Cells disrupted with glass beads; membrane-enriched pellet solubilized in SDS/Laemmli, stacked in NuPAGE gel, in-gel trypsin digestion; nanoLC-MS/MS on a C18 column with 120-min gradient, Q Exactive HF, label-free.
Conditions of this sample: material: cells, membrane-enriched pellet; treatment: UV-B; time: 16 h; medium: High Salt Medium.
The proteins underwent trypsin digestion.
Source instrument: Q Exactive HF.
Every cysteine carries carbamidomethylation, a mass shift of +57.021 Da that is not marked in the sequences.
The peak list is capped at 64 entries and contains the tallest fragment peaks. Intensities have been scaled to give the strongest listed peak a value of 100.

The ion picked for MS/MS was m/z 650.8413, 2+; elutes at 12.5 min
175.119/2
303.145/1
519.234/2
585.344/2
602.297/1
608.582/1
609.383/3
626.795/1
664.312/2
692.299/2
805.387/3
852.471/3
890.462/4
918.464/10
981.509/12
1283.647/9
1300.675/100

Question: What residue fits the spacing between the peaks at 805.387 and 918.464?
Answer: Subtraction gives 113.077, which matches the residue mass of leucine or isoleucine (L/I) (113.084).

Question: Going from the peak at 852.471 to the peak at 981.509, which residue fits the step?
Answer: The step is 129.038; glutamate (E) has residue mass 129.043 and matches it.

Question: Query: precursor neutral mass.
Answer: The expression (m/z − 1.00728) × 2 evaluates to 1299.668 Da.

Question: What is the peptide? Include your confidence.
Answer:
#1 YRENELLHAR	almost certain

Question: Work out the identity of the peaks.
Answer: 175.119 y1, 303.145 b2-NH3, 609.383 y5, 692.299 b5, 805.387 b6, 852.471 y7, 918.464 b7, 981.509 y8, 1300.675 parent

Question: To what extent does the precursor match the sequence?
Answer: Calculation gives m/z 650.8415, hence an error of -0.3 ppm.